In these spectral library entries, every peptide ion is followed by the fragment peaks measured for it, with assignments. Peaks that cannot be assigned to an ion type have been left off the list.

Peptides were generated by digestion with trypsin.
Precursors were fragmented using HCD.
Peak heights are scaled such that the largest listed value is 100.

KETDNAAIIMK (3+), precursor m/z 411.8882
278.153   100 y_2
147.113   67 y_1
391.237   56 y_3
504.320   47 y_4
129.102   45 y_1-H2O
571.235   38 b_5-NH3
588.262   35 b_5
474.219   32 b_4
575.358   31 y_5
130.086   29 y_1-NH3
659.299   26 b_6
227.175   22 internal-II
217.137   22 internal-IM-CO
199.180   22 internal-II-CO
157.133   16 internal-AI-CO
298.212   16 internal-AII
642.272   15 b_6-NH3
185.128   14 internal-AI
713.309   13 b_7-NH3
240.134   12 b_2-H2O
260.142   12 y_2-H2O
359.192   9 b_3
730.337   8 b_7
258.145   7 b_2
631.304   7 a_6
104.053   7 imm M
570.253   6 b_5-H2O
245.132   6 internal-IM
456.209   6 b_4-H2O
331.125   5 internal-TDN
641.289   5 b_6-H2O
402.162   4 internal-TDNA
261.127   4 y_2-NH3
256.165   4 internal-AAI
230.077   4 internal-DN
252.665   4 y_4++
294.634   3 b_5++
230.150   2 a_2
How sure: 99%

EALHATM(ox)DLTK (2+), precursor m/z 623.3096
110.072   100 imm H
129.102   51 y_1-H2O
731.393   48 y_7-CH4SO
147.113   47 y_1
795.393   39 y_7
248.161   33 y_2
130.087   30 y_1-NH3
466.730   29 y_8++
201.087   27 b_2
724.353   23 y_6
434.730   22 y_8-CH4SO++
605.306   22 b_6-H2O
868.453   21 y_8-CH4SO
361.244   20 y_3
885.376   19 b_8
173.092   19 a_2
660.357   19 y_6-CH4SO
423.235   18 a_4
451.230   18 b_4
867.364   11 b_8-H2O
433.219   11 b_4-H2O
933.450   11 y_8 isotope
614.307   10 precursor-H2O++
932.450   10 y_8
183.077   10 b_2-H2O
591.311   10 precursor-CH4SO++
251.150   9 internal-LH
522.265   8 b_5
209.104   8 internal-HA
230.150   7 y_2-H2O
821.380   7 b_8-CH4SO
How sure: 99%

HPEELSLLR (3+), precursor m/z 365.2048
488.319   100 y_4
346.151   79 b_3-H2O
288.203   71 y_2
175.119   65 y_1
493.204   60 b_4
401.287   56 y_3
235.119   53 b_2
110.072   45 imm H
475.194   25 b_4-H2O
271.177   21 y_2-NH3
356.145   20 internal-PEE
606.289   13 b_5
158.093   12 y_1-NH3
465.210   9 a_4
102.055   9 imm E
588.278   8 b_5-H2O
470.308   4 y_4-H2O
How sure: 99%

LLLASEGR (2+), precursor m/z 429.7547
632.336   100 y_6
199.181   72 a_2
519.252   52 y_5
227.175   30 b_2
448.215   21 y_4
232.140   18 y_2
175.119   16 y_1
745.419   14 y_7
158.093   7 y_1-NH3
157.134   5 internal-LA-CO
185.129   5 internal-LA
501.242   4 y_5-H2O
215.114   4 y_2-NH3
217.082   4 internal-SE
615.310   3 y_6-NH3
614.327   3 y_6-H2O
361.183   2 y_3
102.055   2 imm E
How sure: 99%

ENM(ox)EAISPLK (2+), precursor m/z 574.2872
444.282   100 y_4
357.250   84 y_3
628.404   48 y_6
147.113   44 y_1
373.118   41 b_3-H2O
129.103   39 y_1-H2O
757.446   39 y_7
557.366   38 y_5
226.082   25 b_2-H2O
130.087   24 y_1-NH3
502.161   21 b_4-H2O
102.056   17 a_1
840.484   16 y_8-CH4SO
904.478   12 y_8
348.122   11 internal-M(ox)EA
244.093   10 b_2
298.176   9 internal-ISP
739.435   7 y_7-H2O
How sure: 99%